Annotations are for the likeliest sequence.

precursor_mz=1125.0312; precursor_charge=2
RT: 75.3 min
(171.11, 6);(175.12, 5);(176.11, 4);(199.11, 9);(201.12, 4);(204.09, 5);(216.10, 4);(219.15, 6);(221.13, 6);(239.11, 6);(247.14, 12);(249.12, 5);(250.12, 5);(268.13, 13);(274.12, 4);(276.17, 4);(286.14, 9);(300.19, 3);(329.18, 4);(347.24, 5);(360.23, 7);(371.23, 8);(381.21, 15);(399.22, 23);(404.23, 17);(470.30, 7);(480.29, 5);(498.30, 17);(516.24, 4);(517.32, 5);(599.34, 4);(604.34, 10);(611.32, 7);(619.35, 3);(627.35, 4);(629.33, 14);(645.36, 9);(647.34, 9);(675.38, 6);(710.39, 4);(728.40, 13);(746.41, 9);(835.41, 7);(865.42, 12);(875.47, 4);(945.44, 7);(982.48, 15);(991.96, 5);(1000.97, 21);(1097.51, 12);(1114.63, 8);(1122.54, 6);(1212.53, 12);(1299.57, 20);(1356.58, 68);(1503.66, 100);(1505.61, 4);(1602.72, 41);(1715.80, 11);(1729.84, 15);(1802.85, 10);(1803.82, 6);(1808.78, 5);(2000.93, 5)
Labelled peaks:
ion	m/z
y1	175.12
y2	276.17
y4	404.23
y5	517.32
y6	604.34
y7	675.38
y8	835.41
y9	982.48
y10	1097.51
y11	1212.53
y12	1299.57
y13	1356.58
y14	1503.66
y15	1602.72
y16	1715.80
y17	1802.85
y19	2000.93
y19++	1000.97
b2	249.12
b6	647.34
b7	746.41
y19-H2O++	991.96
b5-H2O	516.24
b6-H2O	629.33
b7-H2O	728.40
b8-H2O	875.47
a2	221.13
a6	619.35
int(IG)	171.11
int(TP)	199.11
int(SL)	201.12
int(VF-CO)	219.15
int(VF)	247.14
int(PTS-H2O)	268.13
int(PTS)	286.14
int(SLV)	300.19
int(ASIG)	329.18
int(LVF)	360.23
int(PTSL)	399.22
int(PTSLV)	498.30
int(PTSLVF)	645.36
Call: FTPTSLVFGSDDFC[+57.0215]ASIGATR
Certainty: 0.99
Chemical formula: C99H149N25O33S
Intensity explained: 79%
Cleavages seen: 17 of 20
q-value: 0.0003
Source protein: Citramalyl-CoA lyase, mitochondrial (PSYICH_LOCUS10455, A0A9P0D300)
Location: 181-201
Species: Psylliodes chrysocephalus
Precursor neutral mass: 2248.048 Da
Order not shown by the fragments: F1-T2, P3-T4, G18-A19

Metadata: Species of origin: Psylliodes chrysocephalus. Recorded for this sample: material: whole body, adult females (pool of 4). Digestion enzyme: trypsin. Instrument: Q Exactive (fragmentation by HCD).